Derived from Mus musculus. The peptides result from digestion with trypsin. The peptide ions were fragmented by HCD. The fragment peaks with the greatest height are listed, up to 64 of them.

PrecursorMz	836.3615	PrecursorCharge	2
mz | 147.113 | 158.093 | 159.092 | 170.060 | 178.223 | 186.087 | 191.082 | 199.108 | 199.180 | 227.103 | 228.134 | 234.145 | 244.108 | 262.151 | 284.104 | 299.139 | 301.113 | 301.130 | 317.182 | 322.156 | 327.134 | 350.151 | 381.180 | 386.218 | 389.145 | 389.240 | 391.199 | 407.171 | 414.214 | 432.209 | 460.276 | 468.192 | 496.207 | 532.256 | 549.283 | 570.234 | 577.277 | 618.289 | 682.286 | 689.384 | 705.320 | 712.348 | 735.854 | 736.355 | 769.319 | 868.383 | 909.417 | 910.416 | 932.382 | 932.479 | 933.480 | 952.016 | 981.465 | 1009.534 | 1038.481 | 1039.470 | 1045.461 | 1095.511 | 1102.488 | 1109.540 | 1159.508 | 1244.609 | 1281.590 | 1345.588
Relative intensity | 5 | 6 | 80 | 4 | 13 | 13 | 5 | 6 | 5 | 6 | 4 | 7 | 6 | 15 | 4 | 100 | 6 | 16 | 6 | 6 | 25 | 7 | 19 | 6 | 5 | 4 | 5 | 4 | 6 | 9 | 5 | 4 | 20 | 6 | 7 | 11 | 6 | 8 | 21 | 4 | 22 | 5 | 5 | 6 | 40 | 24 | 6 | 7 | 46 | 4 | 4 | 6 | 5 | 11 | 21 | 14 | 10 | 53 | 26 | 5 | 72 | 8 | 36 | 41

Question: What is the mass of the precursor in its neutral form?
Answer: M = (m/z − 1.00728) × 2 = 1670.708 Da.

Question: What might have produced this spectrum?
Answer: YYWGGLYSWDM[Oxidation]SK (0.99)

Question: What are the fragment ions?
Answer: 147.113 y1 +K; 234.145 y2 +S; 381.180 y3 +M[Oxidation]; 496.207 y4 +D; 682.286 y5 +W; 769.319 y6 +S; 932.382 y7 +Y; 1045.461 y8 +L; 1102.488 y9 +G; 1159.508 y10 +G; 1345.588 y11 +W; 327.134 b2 +YY; 570.234 b4 +WG; 317.182 y3-CH4SO; 432.209 y4-CH4SO; 618.289 y5-CH4SO; 705.320 y6-CH4SO; 868.383 y7-CH4SO; 981.465 y8-CH4SO; 1095.511 y10-CH4SO; 1281.590 y11-CH4SO; 299.139 a2; 228.134 int GGL; 244.108 int WG; 301.130 int WGG; 322.156 int YW-CO; 350.151 int YW; 389.145 int SWD; 391.199 int GGLY; 407.171 int YWG; 414.214 int WGGL; 159.092 Imm-W